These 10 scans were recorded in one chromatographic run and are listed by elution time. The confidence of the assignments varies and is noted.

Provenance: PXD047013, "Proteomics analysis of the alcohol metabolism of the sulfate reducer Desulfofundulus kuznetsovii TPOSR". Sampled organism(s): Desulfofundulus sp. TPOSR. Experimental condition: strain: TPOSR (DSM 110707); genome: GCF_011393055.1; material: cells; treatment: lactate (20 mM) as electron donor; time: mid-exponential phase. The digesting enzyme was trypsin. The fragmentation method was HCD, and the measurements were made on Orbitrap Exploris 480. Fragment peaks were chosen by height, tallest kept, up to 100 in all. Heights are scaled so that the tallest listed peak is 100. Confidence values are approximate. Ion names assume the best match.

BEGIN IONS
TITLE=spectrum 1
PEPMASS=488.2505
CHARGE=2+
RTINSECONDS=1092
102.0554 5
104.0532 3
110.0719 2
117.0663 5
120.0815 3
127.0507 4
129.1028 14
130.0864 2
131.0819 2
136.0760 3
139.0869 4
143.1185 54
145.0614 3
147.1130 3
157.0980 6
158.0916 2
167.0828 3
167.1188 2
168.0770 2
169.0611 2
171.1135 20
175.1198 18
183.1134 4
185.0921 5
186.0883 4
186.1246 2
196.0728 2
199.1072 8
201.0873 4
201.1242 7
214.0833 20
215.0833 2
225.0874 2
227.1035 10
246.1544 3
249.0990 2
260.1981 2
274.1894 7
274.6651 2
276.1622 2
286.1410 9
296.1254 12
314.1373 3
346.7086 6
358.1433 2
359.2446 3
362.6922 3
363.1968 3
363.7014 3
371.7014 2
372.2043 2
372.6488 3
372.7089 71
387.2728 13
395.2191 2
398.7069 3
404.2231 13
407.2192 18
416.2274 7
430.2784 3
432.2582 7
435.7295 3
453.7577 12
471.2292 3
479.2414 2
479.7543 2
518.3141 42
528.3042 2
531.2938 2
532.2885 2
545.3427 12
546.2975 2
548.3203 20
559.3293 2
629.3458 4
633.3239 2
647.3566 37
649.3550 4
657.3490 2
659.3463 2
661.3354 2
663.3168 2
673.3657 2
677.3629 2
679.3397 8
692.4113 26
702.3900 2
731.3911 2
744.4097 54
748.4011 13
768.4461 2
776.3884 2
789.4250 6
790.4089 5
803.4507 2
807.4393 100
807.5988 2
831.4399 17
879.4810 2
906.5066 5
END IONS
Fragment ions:
| m/z | ion |
|---|---|
| 175.1198 | y1+ |
| 274.1894 | y2+ |
| 387.2728 | y3+ |
| 518.3141 | y4+ |
| 647.3566 | y5+ |
| 744.4097 | y6+ |
| 372.7089 | y6++ |
| 831.4399 | y7+ |
| 416.2274 | y7++ |
| 145.0614 | b2+ |
| 158.0916 | y1-NH3+ |
| 629.3458 | y5-H2O+ |
| 363.7014 | y6-H2O++ |
| 407.2192 | y7-H2O++ |
| 127.0507 | b2-H2O+ |
| 214.0833 | b3-H2O+ |
| 117.0663 | a2+ |
| 296.1254 | int SPE-H2O |
| 314.1373 | int SPE |
| 358.1433 | int PEM |
| 471.2292 | int PEML |
| 102.0554 | immonium E |
| 104.0532 | immonium M |
Putative peptide: GSSPEMLVR
Assignment confidence: almost certain, 99%
Specificity: one end was not made by the enzyme

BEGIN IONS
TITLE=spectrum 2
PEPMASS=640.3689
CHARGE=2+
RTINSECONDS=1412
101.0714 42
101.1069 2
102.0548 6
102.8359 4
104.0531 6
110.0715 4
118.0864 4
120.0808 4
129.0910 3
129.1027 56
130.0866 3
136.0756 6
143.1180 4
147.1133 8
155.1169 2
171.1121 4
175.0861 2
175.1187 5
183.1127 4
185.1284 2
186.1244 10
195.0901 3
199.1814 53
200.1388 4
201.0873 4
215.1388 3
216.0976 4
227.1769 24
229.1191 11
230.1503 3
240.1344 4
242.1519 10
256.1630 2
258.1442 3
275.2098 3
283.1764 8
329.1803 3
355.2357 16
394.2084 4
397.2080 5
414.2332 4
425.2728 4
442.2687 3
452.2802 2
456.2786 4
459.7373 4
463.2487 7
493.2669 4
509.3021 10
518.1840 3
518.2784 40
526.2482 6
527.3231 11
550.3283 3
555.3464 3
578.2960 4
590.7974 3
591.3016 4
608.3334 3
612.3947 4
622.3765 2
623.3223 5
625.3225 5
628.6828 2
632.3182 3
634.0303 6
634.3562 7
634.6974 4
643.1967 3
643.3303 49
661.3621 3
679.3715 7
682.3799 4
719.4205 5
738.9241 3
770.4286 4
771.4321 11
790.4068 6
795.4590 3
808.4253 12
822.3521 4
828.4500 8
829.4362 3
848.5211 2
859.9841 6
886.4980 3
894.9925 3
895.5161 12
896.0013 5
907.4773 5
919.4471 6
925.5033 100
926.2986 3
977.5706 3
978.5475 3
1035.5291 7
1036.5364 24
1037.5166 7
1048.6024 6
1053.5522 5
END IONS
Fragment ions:
| m/z | ion |
|---|---|
| 118.0864 | y1+ |
| 643.3303 | y6+ |
| 771.4321 | y7+ |
| 828.4500 | y8+ |
| 925.5033 | y9+ |
| 463.2487 | y9++ |
| 1053.5522 | y10+ |
| 227.1769 | b2+ |
| 355.2357 | b3+ |
| 452.2802 | b4+ |
| 509.3021 | b5+ |
| 229.1191 | y2-H2O+ |
| 625.3225 | y6-H2O+ |
| 907.4773 | y9-H2O+ |
| 1035.5291 | y10-H2O+ |
| 1036.5364 | y10-NH3+ |
| 518.2784 | y10-H2O++ |
| 199.1814 | a2+ |
| 143.1180 | int GL-CO |
| 171.1121 | int GL |
| 186.1244 | int GK |
| 242.1519 | int IQ |
| 283.1764 | int PGK |
| 397.2080 | int PGLE |
| 526.2482 | int PGLEE |
| 101.0714 | immonium Q |
| 101.1069 | immonium K |
| 102.0548 | immonium E |
Putative peptide: IIQPGKPGLEEV
Assignment confidence: almost certain, 99%
Specificity: one end was not made by the enzyme

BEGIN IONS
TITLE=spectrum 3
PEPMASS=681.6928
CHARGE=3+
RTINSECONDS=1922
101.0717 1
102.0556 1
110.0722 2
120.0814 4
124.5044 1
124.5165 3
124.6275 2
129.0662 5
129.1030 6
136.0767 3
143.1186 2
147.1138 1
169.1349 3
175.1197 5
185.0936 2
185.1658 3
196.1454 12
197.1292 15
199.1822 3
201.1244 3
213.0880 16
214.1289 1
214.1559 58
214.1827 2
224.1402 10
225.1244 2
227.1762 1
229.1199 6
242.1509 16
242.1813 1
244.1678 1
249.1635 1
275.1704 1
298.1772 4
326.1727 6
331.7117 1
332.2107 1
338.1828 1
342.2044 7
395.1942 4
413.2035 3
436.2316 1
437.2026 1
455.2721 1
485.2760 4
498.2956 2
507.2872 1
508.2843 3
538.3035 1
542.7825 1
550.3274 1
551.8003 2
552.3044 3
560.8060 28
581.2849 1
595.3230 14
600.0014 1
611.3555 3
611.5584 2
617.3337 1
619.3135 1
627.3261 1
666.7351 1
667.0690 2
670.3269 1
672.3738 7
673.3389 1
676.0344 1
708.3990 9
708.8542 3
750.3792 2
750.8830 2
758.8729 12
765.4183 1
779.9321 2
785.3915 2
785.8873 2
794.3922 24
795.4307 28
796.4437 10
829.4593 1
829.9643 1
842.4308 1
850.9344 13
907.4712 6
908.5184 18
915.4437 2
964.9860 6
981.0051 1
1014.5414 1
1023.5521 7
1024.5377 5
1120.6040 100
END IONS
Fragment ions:
| m/z | ion |
|---|---|
| 175.1197 | y1+ |
| 338.1828 | y2+ |
| 485.2760 | y7++ |
| 542.7825 | y8++ |
| 758.8729 | y12++ |
| 794.3922 | y13++ |
| 850.9344 | y14++ |
| 907.4712 | y15++ |
| 964.9860 | y16++ |
| 229.1199 | b2+ |
| 342.2044 | b3+ |
| 829.4593 | b8+ |
| 785.3915 | y13-H2O++ |
| 785.8873 | y13-NH3++ |
| 842.4308 | y14-NH3++ |
| 201.1244 | a2+ |
| 101.0717 | immonium Q |
| 102.0556 | immonium E |
| 110.0722 | immonium H |
| 136.0767 | immonium Y |
Putative peptide: LDLLATAMEDRLHQPYR as its M+1 isotope
Assignment confidence: almost certain, 99%

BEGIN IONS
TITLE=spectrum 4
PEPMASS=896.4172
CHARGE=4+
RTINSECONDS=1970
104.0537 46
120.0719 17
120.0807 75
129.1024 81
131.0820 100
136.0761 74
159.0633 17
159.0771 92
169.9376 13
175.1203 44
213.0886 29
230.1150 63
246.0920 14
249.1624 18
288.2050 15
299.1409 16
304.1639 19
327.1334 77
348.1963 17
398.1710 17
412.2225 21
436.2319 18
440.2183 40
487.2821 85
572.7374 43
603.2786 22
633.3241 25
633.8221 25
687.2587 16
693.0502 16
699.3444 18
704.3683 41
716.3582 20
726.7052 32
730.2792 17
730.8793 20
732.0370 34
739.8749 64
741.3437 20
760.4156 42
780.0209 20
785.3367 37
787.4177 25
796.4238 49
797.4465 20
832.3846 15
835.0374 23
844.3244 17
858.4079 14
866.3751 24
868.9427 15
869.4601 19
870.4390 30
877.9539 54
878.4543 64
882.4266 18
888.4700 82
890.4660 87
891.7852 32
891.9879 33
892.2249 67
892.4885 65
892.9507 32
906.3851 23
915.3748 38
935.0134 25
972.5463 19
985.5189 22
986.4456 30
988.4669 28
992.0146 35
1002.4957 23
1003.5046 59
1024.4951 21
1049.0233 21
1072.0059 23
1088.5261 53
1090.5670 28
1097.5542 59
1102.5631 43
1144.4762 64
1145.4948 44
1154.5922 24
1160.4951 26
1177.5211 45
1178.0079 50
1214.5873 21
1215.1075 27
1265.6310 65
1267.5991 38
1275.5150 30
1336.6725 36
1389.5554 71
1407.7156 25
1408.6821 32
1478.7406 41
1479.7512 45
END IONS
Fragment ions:
| m/z | ion |
|---|---|
| 175.1203 | y1+ |
| 760.4156 | y6+ |
| 888.4700 | y7+ |
| 1003.5046 | y8+ |
| 1102.5631 | y9+ |
| 1265.6310 | y10+ |
| 633.3241 | y10++ |
| 1336.6725 | y11+ |
| 1407.7156 | y12+ |
| 704.3683 | y12++ |
| 1478.7406 | y13+ |
| 739.8749 | y13++ |
| 796.4238 | y14++ |
| 877.9539 | y15++ |
| 1049.0233 | y18++ |
| 1097.5542 | y19++ |
| 732.0370 | y19+++ |
| 1154.5922 | y20++ |
| 159.0771 | b2+ |
| 230.1150 | b3+ |
| 866.3751 | b9+ |
| 1144.4762 | b11+ |
| 572.7374 | b11++ |
| 1275.5150 | b12+ |
| 1389.5554 | b13+ |
| 487.2821 | y3-H2O+ |
| 436.2319 | y7-NH3++ |
| 730.8793 | y13-H2O++ |
| 787.4177 | y14-H2O++ |
| 868.9427 | y15-H2O++ |
| 398.1710 | b5-NH3+ |
| 906.3851 | b17-NH3++ |
| 131.0820 | a2+ |
| 213.0886 | int PD |
| 246.0920 | int MN |
| 327.1334 | int NPD |
| 348.1963 | int YIA |
| 440.2183 | int PDNL |
| 603.2786 | int PDNLY |
| 104.0537 | immonium M |
| 136.0761 | immonium Y |
| 633.8221 | y10++ isotope |
| 878.4543 | y15++ isotope |
| 1479.7512 | y13+ isotope |
Putative peptide: SAAANAEHNYDMNPDNLYIAAAYVDQGPTW(+15.99)KR
Assignment confidence: more likely than not, 65%
Not ruled out: SAAANAEHNYDMNPDNLYIAAAYVDQGP(+15.99)TWKR (less likely, 5%)

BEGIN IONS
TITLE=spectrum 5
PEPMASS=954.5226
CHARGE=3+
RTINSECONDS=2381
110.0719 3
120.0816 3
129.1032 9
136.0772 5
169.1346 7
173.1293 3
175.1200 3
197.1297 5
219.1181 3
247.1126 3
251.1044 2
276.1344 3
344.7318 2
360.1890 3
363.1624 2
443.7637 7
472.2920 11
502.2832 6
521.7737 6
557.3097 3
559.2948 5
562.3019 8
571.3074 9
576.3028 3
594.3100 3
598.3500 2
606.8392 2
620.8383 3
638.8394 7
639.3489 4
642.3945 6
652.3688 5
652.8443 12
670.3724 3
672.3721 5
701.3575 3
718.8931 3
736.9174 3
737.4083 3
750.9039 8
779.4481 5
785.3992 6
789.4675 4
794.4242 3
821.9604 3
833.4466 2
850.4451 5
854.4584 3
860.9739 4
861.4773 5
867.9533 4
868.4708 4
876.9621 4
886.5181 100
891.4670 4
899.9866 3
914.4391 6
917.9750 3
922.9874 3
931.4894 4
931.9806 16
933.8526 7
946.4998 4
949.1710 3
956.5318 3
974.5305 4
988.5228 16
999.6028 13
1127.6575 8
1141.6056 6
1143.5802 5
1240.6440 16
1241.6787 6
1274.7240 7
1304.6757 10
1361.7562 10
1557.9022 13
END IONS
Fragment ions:
| m/z | ion |
|---|---|
| 175.1200 | y1+ |
| 472.2920 | y4+ |
| 642.3945 | y6+ |
| 789.4675 | y7+ |
| 886.5181 | y8+ |
| 443.7637 | y8++ |
| 999.6028 | y9+ |
| 1127.6575 | y10+ |
| 1274.7240 | y11+ |
| 1361.7562 | y12+ |
| 1557.9022 | y14+ |
| 779.4481 | y14++ |
| 860.9739 | y15++ |
| 672.3721 | y12-H2O++ |
| 169.1346 | int PV-CO |
| 197.1297 | int PV |
| 276.1344 | int FQ |
| 120.0816 | immonium F |
| 136.0772 | immonium Y |
| 861.4773 | y15++ isotope |
Putative peptide: MVVRPGEEKIYPVSFQIPFGLPISR as its M+2 isotope
Assignment confidence: highly likely, 90%

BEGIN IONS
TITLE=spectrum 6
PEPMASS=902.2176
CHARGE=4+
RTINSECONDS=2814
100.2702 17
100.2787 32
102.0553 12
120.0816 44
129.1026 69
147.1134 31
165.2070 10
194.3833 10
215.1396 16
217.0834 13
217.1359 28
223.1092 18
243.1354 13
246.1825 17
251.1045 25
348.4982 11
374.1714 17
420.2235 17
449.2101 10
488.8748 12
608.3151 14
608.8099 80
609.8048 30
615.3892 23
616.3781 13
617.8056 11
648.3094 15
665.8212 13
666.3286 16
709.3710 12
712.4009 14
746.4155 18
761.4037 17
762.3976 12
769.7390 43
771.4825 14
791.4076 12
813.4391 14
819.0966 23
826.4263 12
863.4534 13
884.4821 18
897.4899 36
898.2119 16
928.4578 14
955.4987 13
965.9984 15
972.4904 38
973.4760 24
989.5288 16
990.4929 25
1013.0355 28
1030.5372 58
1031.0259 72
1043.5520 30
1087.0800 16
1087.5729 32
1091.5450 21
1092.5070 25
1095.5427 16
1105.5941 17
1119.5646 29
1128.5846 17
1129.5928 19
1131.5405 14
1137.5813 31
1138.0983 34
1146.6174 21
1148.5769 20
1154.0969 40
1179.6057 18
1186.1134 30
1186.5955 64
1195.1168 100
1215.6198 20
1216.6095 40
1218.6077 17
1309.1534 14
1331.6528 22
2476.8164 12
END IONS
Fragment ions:
| m/z | ion |
|---|---|
| 147.1134 | y1+ |
| 246.1825 | y2+ |
| 615.3892 | y6+ |
| 1119.5646 | y10+ |
| 1216.6095 | y11+ |
| 608.8099 | y11++ |
| 1331.6528 | y12+ |
| 666.3286 | y12++ |
| 1179.6057 | y21++ |
| 1091.5450 | y30+++ |
| 420.2235 | b4+ |
| 648.3094 | b6+ |
| 761.4037 | b7+ |
| 965.9984 | b18++ |
| 1030.5372 | b19++ |
| 1087.0800 | b20++ |
| 1137.5813 | b21++ |
| 1195.1168 | b22++ |
| 129.1026 | y1-H2O+ |
| 665.8212 | b13-H2O++ |
| 1128.5846 | b21-H2O++ |
| 1186.1134 | b22-H2O++ |
| 1186.5955 | b22-NH3++ |
| 102.0553 | immonium E |
| 120.0816 | immonium F |
| 1087.5729 | b20++ isotope |
Putative peptide: KFGSPMITNDGVTIAREIELTDPLEN(+0.98)M(+15.99)GAQLVK as its M+1 isotope
Assignment confidence: more likely than not, 75%
Not ruled out: KFGSPMITNDGVTIAREIELTDPLENM(+15.99)GAQ(+0.98)LVK as its M+1 isotope (less likely, 10%)

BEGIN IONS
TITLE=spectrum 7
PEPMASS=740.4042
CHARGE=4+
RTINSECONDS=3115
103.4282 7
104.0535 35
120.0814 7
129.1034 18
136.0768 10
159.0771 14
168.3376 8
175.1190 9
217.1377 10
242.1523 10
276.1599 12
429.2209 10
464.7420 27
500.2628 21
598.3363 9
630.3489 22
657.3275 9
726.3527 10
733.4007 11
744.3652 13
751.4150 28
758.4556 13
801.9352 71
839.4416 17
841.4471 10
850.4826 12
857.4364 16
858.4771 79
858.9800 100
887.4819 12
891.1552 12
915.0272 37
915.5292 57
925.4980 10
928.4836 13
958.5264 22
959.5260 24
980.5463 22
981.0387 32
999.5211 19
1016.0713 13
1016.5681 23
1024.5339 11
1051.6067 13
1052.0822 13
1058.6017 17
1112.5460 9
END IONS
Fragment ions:
| m/z | ion |
|---|---|
| 276.1599 | y2+ |
| 630.3489 | y5+ |
| 758.4556 | y6+ |
| 887.4819 | y7+ |
| 958.5264 | y8+ |
| 751.4150 | y13++ |
| 801.9352 | y14++ |
| 858.4771 | y15++ |
| 915.0272 | y16++ |
| 980.5463 | y17++ |
| 1016.0713 | y18++ |
| 159.0771 | b2+ |
| 657.3275 | b7+ |
| 744.3652 | b8+ |
| 857.4364 | b9+ |
| 928.4836 | b10+ |
| 999.5211 | b11+ |
| 129.1034 | y1-H2O+ |
| 726.3527 | b8-H2O+ |
| 839.4416 | b9-H2O+ |
| 1112.5460 | b12-H2O+ |
| 242.1523 | int LQ |
| 104.0535 | immonium M |
| 858.9800 | y15++ isotope |
| 915.5292 | y16++ isotope |
| 959.5260 | y8+ isotope |
| 1016.5681 | y18++ isotope |
Putative peptide: SALQN(+0.98)AASIAAMILTTETLVAEKPEKEK
Assignment confidence: more likely than not, 65%
Not ruled out: SALQ(+0.98)NAASIAAMILTTETLVAEKPEKEK (less likely, 30%)

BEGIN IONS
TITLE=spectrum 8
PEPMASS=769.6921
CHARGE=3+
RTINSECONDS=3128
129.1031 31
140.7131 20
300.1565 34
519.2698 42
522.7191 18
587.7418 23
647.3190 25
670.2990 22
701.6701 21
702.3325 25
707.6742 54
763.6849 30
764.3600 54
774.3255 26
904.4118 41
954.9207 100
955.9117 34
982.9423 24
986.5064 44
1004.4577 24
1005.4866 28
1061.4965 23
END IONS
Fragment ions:
| m/z | ion |
|---|---|
| 519.2698 | y5+ |
| 647.3190 | y6+ |
| 986.5064 | y9+ |
| 904.4118 | y15++ |
| 954.9207 | y16++ |
| 1004.4577 | y17++ |
| 300.1565 | b3+ |
| 763.6849 | precursor-H2O+++ |
Putative peptide: ADLVTNMVYEFPELQGVMGR with a calcium ion in place of two protons (+37.947 Da) (unlocalised)
Assignment confidence: about even, 40%

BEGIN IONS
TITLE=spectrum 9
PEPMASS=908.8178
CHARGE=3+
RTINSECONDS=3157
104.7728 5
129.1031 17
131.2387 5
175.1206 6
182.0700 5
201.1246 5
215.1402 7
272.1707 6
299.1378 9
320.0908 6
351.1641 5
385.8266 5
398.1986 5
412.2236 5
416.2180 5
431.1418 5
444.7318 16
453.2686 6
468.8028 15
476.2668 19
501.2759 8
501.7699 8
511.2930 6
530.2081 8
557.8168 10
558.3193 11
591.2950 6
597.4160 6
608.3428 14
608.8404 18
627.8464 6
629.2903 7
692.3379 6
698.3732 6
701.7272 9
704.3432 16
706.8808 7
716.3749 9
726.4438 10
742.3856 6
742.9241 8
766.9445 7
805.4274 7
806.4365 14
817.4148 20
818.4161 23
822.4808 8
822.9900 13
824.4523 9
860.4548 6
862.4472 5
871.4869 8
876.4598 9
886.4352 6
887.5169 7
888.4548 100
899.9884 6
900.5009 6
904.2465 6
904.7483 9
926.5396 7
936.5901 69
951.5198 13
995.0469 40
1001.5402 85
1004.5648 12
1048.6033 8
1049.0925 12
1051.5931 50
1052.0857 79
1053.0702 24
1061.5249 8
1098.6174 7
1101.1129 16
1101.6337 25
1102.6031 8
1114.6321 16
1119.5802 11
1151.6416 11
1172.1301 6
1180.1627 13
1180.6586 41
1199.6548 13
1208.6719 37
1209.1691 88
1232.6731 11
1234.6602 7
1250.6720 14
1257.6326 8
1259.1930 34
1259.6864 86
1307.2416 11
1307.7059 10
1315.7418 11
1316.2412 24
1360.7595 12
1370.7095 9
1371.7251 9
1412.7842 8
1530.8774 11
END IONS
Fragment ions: no ion series assigned
Putative peptide: no peptide assigned

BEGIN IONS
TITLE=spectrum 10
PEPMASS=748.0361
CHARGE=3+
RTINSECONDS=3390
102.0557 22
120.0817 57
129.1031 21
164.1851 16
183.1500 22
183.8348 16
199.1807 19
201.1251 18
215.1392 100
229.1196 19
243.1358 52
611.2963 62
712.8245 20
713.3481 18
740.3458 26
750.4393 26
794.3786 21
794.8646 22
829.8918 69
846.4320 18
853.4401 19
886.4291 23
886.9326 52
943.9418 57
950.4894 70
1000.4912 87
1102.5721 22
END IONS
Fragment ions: no ion series assigned
Putative peptide: unidentified